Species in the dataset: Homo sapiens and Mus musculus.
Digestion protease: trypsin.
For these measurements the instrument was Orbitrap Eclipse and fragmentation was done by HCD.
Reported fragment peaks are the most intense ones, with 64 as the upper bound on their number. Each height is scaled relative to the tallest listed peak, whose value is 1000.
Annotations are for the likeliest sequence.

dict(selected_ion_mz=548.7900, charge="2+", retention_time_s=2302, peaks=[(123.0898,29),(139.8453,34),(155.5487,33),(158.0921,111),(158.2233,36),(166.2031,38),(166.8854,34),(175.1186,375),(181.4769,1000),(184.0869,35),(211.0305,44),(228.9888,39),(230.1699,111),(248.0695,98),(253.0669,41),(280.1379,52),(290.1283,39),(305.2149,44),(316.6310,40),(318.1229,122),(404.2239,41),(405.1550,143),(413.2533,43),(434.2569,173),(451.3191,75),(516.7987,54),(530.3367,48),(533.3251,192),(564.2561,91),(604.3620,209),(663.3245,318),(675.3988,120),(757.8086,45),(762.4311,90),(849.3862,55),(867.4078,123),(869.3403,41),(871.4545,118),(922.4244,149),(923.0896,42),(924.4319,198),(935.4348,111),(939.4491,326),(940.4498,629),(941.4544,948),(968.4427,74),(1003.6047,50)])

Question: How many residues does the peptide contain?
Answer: 7 residues.

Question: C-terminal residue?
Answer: R (arginine).

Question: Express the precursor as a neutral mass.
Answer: 1095.565 Da, the result of (m/z minus 1.00728) times 2.

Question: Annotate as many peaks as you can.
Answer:
ion	m/z
y1+	175.1186
y5+	564.2561
y6+	663.3245
b1+	434.2569
b2+	533.3251
b3+	604.3620
b4+	675.3988
b5+	762.4311
y1-NH3+	158.0921
y2-NH3+	318.1229
y3-NH3+	405.1550
intact tag	305.2149

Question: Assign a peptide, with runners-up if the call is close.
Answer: [TMTpro]-EVAASC[Carbamidomethyl]R, probability 0.99